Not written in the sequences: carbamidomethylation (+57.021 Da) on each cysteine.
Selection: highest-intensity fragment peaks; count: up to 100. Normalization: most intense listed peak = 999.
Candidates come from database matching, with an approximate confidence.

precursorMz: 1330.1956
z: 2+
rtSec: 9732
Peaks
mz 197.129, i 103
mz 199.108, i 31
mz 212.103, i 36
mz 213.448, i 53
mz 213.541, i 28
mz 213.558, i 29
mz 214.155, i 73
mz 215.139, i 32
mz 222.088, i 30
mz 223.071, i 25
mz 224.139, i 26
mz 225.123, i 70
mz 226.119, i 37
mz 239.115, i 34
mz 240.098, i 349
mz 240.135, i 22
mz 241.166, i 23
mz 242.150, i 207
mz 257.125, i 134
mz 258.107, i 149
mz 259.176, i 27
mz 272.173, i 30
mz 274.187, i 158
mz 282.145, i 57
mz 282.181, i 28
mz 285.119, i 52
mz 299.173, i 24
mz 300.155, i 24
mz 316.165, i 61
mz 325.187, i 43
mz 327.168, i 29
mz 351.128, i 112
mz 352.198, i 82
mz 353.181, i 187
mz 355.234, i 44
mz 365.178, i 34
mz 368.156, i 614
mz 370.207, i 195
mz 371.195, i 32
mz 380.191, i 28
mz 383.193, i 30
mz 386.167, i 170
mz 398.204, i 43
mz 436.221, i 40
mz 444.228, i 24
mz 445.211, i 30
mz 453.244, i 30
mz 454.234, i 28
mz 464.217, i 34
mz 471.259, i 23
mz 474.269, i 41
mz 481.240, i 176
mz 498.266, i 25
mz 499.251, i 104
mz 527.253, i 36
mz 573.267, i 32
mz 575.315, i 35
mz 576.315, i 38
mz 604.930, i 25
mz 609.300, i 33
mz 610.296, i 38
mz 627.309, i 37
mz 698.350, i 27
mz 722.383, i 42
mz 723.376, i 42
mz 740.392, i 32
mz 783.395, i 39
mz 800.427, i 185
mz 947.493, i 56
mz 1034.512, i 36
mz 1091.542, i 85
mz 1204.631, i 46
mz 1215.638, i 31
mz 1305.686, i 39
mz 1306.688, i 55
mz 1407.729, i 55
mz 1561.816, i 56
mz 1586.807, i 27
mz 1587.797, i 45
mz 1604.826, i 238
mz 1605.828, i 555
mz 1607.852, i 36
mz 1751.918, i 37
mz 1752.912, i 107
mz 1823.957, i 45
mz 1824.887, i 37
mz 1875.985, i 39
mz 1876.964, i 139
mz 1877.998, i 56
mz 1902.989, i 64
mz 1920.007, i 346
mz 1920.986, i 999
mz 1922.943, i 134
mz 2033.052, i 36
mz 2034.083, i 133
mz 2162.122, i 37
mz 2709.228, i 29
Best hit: EQQLQLPAFPTTTIGSFPQTAEVR - very strong, 99%
PTMs: none
Chemical formula: C119H187N31O38
Theoretical neutral mass: 2658.3653 Da
Mass error: +4.3 ppm
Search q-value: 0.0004
Protein: 5-methyltetrahydropteroyltriglutamate--homocysteine S-methyltransferase (CHLRE_03g180750v5, A8JH37)
Species: Chlamydomonas reinhardtii
Explained peaks: b3-H2O (368.156) | b2-H2O (240.098) | y15 (1604.826) | internal-QQL (370.207) | y7 (800.427) | b4-H2O (481.240) | b3 (386.167) | y2 (274.187) | b2 (258.107) | b4 (499.251) | y10 (1091.542) | internal-PAF (316.165) | internal-PTT-H2O (282.145) | y8 (947.493) | y12 isotope (1306.688) | y11 (1204.631) | y15-NH3 (1587.797) | internal-LQL (355.234) | internal-PQTA (398.204) | b6-H2O (722.383) | y4 (474.269) | y12 (1305.686) | y7-NH3 (783.395) | b5 (627.309) | y19 (2033.052) | b15-H2O (1607.852) | y5 (575.315) | b5-H2O (609.300) | b6 (740.392) | internal-PQT (327.168) | internal-LPA (282.181) | y15-H2O (1586.807) | internal-QQLQ (498.266) | internal-PTT (300.155) | a4 (471.259)

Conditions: Biological source: Chlamydomonas reinhardtii. Sample conditions: strain: M32; genotype: wild type; material: isolated cilia. The protease here was trypsin. Instrument = Q Exactive HF; fragmentation = HCD.